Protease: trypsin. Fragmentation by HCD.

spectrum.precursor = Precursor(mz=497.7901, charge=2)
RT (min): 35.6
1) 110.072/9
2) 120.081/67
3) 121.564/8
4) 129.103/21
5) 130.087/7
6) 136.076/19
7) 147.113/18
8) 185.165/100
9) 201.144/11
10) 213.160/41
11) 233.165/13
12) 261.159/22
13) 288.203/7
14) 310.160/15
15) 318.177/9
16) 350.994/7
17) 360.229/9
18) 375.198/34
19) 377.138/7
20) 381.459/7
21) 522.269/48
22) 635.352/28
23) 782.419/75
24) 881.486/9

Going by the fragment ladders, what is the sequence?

The precursor at m/z 497.7901, charge 2+, has a neutral mass of 993.566 Da.

y-ion ladder, read starting at the C-terminus, from H2O plus a proton (19.018):
y1 147.113: +128.095 = K
y2 261.159: +114.046 = N
y3 318.177: +57.018 = G
y4 375.198: +57.021 = G
y5 522.269: +147.071 = F
y6 635.352: +113.083 = L/I
y7 782.419: +147.067 = F
y8 881.486: +99.067 = V
Gap from the last y ion to MH+: 113.09 = L/I

From the N-terminus, the b series, with one proton (1.007) as its origin:
b2 213.160: +212.153 = a gap that could be L/I + V
b3 360.229: +147.069 = F

We match the spectrum to LVFLFGGNK, calculated mass 993.565 Da. The steps do not tell L from I, so the letters chosen there are not shown by the ladders.

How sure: 0.99
Assignments: 120.081: immonium F, 129.103: y1-H2O, 130.087: y1-NH3, 147.113: y1, 185.165: a2, 213.160: b2, 261.159: y2, 318.177: y3, 360.229: b3, 375.198: y4, 522.269: y5, 635.352: y6, 782.419: y7, 881.486: y8